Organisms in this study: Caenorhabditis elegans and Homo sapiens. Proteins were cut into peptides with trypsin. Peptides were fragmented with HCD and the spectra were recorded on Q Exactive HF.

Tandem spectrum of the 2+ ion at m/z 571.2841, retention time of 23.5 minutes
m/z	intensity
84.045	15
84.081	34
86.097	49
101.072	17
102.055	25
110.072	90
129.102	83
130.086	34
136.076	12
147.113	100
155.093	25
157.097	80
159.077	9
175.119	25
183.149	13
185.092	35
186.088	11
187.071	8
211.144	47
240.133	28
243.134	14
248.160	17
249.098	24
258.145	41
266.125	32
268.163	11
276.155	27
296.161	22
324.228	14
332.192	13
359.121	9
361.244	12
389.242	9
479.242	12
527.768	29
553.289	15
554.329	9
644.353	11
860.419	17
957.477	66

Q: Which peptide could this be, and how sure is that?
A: SPPSEAVNANR
Confidence: very strong, 99%

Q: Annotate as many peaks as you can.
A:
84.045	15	E-H2O immonium
84.081	34	unassigned
86.097	49	unassigned
101.072	17	unassigned
102.055	25	E immonium
110.072	90	unassigned
129.102	83	unassigned
130.086	34	unassigned
136.076	12	unassigned
147.113	100	unassigned
155.093	25	unassigned
157.097	80	a2
159.077	9	unassigned
175.119	25	y1
183.149	13	unassigned
185.092	35	b2
186.088	11	unassigned
187.071	8	unassigned
211.144	47	unassigned
240.133	28	unassigned
243.134	14	unassigned
248.160	17	unassigned
249.098	24	unassigned
258.145	41	unassigned
266.125	32	unassigned
268.163	11	unassigned
276.155	27	unassigned
296.161	22	unassigned
324.228	14	unassigned
332.192	13	unassigned
359.121	9	unassigned
361.244	12	unassigned
389.242	9	unassigned
479.242	12	y9++
527.768	29	y10++
553.289	15	unassigned
554.329	9	unassigned
644.353	11	y6
860.419	17	y8
957.477	66	y9

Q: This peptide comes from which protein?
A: Cuticle collagen sqt-1 (sqt-1, P12114, Caenorhabditis elegans), residues 309 to 319.

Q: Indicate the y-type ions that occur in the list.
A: y1, y6, y8, y9 and y10.